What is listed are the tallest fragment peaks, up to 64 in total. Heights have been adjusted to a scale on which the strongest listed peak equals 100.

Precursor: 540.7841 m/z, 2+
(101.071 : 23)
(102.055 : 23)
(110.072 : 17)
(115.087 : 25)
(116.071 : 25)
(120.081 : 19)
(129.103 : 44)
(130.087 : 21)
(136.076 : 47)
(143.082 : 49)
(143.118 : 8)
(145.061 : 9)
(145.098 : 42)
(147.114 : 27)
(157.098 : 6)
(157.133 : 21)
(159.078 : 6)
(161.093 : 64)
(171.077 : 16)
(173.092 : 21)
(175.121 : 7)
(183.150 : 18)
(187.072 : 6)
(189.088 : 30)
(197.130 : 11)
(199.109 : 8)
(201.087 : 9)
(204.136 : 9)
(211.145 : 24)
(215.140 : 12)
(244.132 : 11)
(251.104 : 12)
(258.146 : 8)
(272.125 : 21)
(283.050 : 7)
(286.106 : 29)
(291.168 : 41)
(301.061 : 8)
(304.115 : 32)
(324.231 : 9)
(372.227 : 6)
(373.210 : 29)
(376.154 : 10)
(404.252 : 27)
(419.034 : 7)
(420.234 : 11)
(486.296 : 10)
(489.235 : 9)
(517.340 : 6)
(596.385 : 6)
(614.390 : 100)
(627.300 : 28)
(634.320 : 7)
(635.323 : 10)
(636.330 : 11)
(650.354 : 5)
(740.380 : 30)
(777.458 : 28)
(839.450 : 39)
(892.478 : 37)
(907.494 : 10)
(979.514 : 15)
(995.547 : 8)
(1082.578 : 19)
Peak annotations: y1-18 at 129.103; y1-17 at 130.087; imm. Y at 136.076; GS internal at 145.061; y1 at 147.114; a2 at 161.093; b2-18 at 171.077; PL-28 internal at 183.150; b2 at 189.088; PL internal at 211.145; IGS internal at 258.146; b3-18 at 286.106; y3 at 291.168; b3 at 304.115; PLI internal at 324.231; DYP internal at 376.154; y4 at 404.252; DYPL internal at 489.235; y5 at 517.340; y6-18 at 596.385; y6 at 614.390; y7 at 777.458; y8 at 892.478; y9 at 979.514
Assignment: TSDYPLIGSK (confident)
Modifications: none
Chemical formula: C48H77N11O17
Mass error: +3.5 ppm
Intensity explained: 51%
Bond coverage: 8 of 9
Protein: Presequence protease, mitochondrial (CYM1, P32898)
Residues: 792-801
Organism: Saccharomyces cerevisiae
Measured neutral mass: 1079.554 Da
Order not fixed by the main ion series: G8-S9
Looks chimeric with: AAEIGVSGVVLSNHGGR/3 at m/z 541.63, with b2 at 143.082; y1 at 175.121; b3 at 272.125; y6 at 627.300; y7 at 740.380; y8 at 839.450; y10 at 995.547; y11 at 1082.578

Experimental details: The sample comes from Saccharomyces cerevisiae. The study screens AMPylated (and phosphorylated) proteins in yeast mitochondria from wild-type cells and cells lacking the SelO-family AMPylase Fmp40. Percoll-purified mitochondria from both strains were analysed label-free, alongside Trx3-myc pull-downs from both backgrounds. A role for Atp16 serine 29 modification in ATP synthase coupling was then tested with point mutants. Proteolysis: trypsin. Peptide fragmentation: HCD.